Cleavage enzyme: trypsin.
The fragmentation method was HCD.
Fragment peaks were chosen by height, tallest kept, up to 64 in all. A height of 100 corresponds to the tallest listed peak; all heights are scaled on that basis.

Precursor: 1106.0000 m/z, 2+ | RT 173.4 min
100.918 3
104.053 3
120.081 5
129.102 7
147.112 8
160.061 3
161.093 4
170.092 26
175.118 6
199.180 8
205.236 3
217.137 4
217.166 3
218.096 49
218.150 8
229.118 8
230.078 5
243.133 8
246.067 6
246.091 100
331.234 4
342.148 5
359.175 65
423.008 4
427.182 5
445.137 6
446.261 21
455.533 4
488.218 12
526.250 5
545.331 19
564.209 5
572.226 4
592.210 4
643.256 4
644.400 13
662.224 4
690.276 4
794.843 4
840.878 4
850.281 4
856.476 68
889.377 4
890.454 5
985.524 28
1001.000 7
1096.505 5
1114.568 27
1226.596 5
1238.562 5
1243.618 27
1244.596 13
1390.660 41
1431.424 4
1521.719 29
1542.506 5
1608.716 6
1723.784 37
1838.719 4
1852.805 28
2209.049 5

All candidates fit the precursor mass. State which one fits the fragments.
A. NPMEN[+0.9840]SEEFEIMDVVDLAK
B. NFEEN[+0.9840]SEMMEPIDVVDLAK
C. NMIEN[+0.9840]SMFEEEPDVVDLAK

Candidate C. The b and y ion matches total 7 for A, 6 for B and 18 for C.

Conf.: firm
Fragment annotation:
mz,ion
246.091,b2
856.476,y8
359.175,b3
218.096,a2
1390.660,y12
1723.784,y15
1521.719,y13
1852.805,y16
985.524,y9
1114.568,y10
1243.618,y11
446.261,y4
545.331,y5
644.400,y6
488.218,b4
218.150,y2
147.112,y1
243.133,IE internal
229.118,DL internal
129.102,y1-H2O
1226.596,y11-NH3
342.148,b3-NH3
526.250,PDVVD internal
120.081,immonium F
690.276,b6
331.234,y3
104.053,immonium M